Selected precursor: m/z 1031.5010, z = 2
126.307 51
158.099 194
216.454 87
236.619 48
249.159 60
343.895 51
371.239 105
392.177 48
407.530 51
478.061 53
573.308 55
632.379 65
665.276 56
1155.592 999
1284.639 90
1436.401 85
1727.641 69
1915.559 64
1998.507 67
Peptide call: YIDSADLEPITSQEEPVR 90%
Modifications: none
Calculated monoisotopic mass: 2060.9902 Da
Explained intensity: 59%
Bonds covered: 5 of 17
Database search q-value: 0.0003
Source protein: CTP synthase 1 (CTPS1, P17812)
Protein positions: 336-353
Precursor neutral mass: 2060.987 Da
Order taken from the database: Y1-D3, S4-D6, P9-E15, P16-R18
Ion assignments:
249.159  a2+
371.239  y3+
392.177  b3+
665.276  b6+
1155.592  y10+
1284.639  y11+

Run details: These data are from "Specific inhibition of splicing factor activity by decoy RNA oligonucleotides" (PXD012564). The sample comes from Homo sapiens. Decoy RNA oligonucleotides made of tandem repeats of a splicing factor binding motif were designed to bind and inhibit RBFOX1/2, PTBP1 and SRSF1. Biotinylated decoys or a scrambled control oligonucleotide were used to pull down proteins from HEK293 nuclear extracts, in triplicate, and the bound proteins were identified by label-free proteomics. Sample details: strain: HEK293; material: nuclear extract; extract: biotinylated RNA oligonucleotide pull-down. Proteolysis was carried out with trypsin. Mass spectrometer: Q Exactive. The software merged each recognised isotope cluster into one peak at charge 1.